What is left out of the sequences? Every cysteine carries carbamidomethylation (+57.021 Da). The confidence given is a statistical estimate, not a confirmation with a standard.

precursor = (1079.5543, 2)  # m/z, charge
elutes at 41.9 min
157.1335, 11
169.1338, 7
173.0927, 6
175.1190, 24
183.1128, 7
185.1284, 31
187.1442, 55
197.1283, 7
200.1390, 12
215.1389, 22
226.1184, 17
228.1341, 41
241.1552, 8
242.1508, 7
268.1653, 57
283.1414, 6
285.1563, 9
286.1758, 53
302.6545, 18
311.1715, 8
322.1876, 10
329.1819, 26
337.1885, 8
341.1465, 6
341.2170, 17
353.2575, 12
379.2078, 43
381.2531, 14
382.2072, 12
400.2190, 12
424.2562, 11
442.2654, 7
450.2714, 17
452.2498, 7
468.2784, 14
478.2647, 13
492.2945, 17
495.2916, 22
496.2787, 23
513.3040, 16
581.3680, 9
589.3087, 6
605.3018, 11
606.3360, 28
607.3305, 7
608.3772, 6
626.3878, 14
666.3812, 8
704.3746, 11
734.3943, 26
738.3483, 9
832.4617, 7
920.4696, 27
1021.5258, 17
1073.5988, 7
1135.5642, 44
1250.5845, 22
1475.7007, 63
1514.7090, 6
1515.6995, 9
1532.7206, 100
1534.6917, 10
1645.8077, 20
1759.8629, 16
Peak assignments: 175.1190 (y1) | 322.1876 (y2) | 379.2078 (y3) | 492.2945 (y4) | 606.3360 (y5) | 734.3943 (y6) | 920.4696 (y7) | 1021.5258 (y8) | 1135.5642 (y9) | 1250.5845 (y10) | 1475.7007 (y12) | 738.3483 (y12^2) | 1532.7206 (y13) | 1645.8077 (y14) | 1759.8629 (y15) | 185.1284 (b2) | 286.1758 (b3) | 513.3040 (b5) | 626.3878 (b6) | 589.3087 (y5-NH3) | 1514.7090 (y13-H2O) | 1515.6995 (y13-NH3) | 268.1653 (b3-H2O) | 381.2531 (b4-H2O) | 495.2916 (b5-H2O) | 496.2787 (b5-NH3) | 608.3772 (b6-H2O) | 666.3812 (b7-NH3) | 157.1335 (a2) | 173.0927 (internal AT) | 187.1442 (internal TI-CO) | 197.1283 (internal TI-H2O) | 200.1390 (internal IN-CO) | 215.1389 (internal TI) | 226.1184 (internal PQ) | 228.1341 (internal IN) | 283.1414 (internal GPQ) | 285.1563 (internal NLG) | 311.1715 (internal TIN-H2O) | 329.1819 (internal TIN) | 341.1465 (internal PQD) | 341.2170 (internal INL) | 382.2072 (internal NLGP) | 400.2190 (internal ATIN) | 442.2654 (internal TINL)
Proposed peptides: {"LATINLGPQDNTWQNLGFR": "confident, 99%"}
Mods: none | Formula: C96H148N28O29 | Monoisotopic mass: 2157.0967 Da | Precursor error: -1.2 ppm | Matched intensity: 84% | Bond coverage: 16 of 18 | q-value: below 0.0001 | Species: Echinococcus multilocularis | Residues whose order the peaks leave open: L1-A2, P8-Q9

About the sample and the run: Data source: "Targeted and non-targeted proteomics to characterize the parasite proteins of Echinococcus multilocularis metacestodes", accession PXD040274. The sample was sourced from Echinococcus multilocularis. Experimental condition: material: metacestode vesicle tissue; method: nanoLC C18, Q Exactive, data-dependent label-free. The proteins were cleaved with trypsin. Precursors were fragmented using HCD.